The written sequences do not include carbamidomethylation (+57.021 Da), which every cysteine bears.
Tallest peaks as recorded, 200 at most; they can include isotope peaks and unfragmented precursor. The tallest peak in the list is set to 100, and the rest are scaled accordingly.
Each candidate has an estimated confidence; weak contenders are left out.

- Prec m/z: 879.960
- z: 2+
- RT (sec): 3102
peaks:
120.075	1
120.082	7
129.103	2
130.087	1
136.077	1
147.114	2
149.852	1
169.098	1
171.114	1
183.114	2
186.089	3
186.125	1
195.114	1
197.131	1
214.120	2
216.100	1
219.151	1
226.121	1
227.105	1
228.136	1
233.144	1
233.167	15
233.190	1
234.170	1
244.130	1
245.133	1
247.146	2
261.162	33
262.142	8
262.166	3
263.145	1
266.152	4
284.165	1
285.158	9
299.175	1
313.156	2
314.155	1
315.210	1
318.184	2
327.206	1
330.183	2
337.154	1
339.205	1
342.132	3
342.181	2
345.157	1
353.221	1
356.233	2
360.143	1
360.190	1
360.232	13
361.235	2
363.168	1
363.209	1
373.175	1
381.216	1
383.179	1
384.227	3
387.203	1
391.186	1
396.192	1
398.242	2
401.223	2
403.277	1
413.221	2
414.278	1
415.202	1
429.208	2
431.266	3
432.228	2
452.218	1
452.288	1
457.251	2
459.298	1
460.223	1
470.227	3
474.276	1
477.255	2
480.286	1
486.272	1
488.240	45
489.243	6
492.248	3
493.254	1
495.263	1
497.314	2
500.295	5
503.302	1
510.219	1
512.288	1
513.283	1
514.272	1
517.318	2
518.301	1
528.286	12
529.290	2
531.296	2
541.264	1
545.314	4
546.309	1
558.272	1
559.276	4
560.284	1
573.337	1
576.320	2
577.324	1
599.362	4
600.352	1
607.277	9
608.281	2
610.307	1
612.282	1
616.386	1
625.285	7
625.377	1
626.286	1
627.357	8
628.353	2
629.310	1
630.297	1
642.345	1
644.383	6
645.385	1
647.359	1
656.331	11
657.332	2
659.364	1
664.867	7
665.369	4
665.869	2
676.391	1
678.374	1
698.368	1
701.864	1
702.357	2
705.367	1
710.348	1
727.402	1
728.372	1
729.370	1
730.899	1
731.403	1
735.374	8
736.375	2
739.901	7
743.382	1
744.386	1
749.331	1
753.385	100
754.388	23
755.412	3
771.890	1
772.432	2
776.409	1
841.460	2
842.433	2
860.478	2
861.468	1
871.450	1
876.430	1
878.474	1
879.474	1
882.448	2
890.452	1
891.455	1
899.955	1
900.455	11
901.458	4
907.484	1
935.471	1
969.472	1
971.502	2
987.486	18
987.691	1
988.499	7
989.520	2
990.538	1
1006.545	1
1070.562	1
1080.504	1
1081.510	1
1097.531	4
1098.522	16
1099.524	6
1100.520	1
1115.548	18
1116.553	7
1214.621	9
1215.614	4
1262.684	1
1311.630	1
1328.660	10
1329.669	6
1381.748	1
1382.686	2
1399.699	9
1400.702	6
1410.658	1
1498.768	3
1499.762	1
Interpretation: LFVANVQSFPPAPEDK, very strong, 99%
Formula: C82H123N19O24
Calculated monoisotopic mass: 1757.8988 Da
Matched intensity: 80%
Backbone bonds with an ion: 14 of 15
Protein's organism: Homo sapiens
Stretches of unproven order: L1-F2
Assignments: 753.385 y7+; 488.240 y4+; 261.162 b2+; 754.388 y7+ isotope; 987.486 y9+; 1115.548 y10+; 1098.522 y10-NH3+; 233.167 a2+; 360.232 b3+; 528.286 b5-NH3+; 656.331 y6+; 900.455 y8+; 1328.660 y12+; 285.158 internal VAN; 1399.699 y13+; 607.277 internal PPAPED; 1214.621 y11+; 627.357 b6-NH3+; 262.142 y2+; 735.374 y7-H2O+; 120.082 F immonium; 1116.553 y10+ isotope; 644.383 b6+; 489.243 y4+ isotope; 1329.669 y12+ isotope; 1099.524 y10-NH3+ isotope; 1400.702 y13+ isotope; 545.314 b5+; 1097.531 y10-H2O+; 901.458 y8+ isotope; 266.152 internal PPA; 559.276 y5+; 1215.614 y11+ isotope; 186.089 internal AN; 384.227 internal VANV; 431.266 b4+; 1498.768 y14+; 470.227 y4-H2O+; 755.412 b7-NH3+; 492.248 internal PPAPE; 342.132 internal PED; 262.166 b2+ isotope; 413.221 internal ANVQ; 318.184 internal FVA; 657.332 y6+ isotope; 247.146 internal FV; 989.520 b9-NH3+; 129.103 y1-H2O+; 432.228 internal FVAN; 361.235 b3+ isotope; 214.120 internal NV; 342.181 internal NVQ; 882.448 y8-H2O+; 608.281 internal PPAPED isotope; 529.290 b5-NH3+ isotope; 841.460 b8-H2O+; 517.318 a5+; 736.375 y7-H2O+ isotope; 147.114 y1+; 1499.762 y14+ isotope; 616.386 a6+; 1311.630 y12-NH3+; 186.125 internal NV-CO; 171.114 internal VA; 645.385 b6+ isotope; 228.136 internal VQ; 1006.545 b9+; 219.151 internal FV-CO; 130.087 y1-NH3+; 373.175 y3-H2O+; 460.223 internal QSFP; 560.284 y5+ isotope; 391.186 y3+; 345.157 internal QSF-H2O; 969.472 y9-H2O+; 234.170 a2+ isotope; 1100.520 y10-NH3+ 2nd isotope; 558.272 y10++; 244.130 y2-H2O+; 169.098 internal PA; 263.145 y2+ isotope; 363.209 internal PPAP; 403.277 a4+; 871.450 precursor-NH3++; 227.105 internal PE; 541.264 y5-H2O+; 363.168 internal QSF; 216.100 internal QS; 195.114 internal PP; 493.254 internal PPAPE isotope; 245.133 internal FP

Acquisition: Sample species: Homo sapiens. The data were collected using HCD fragmentation.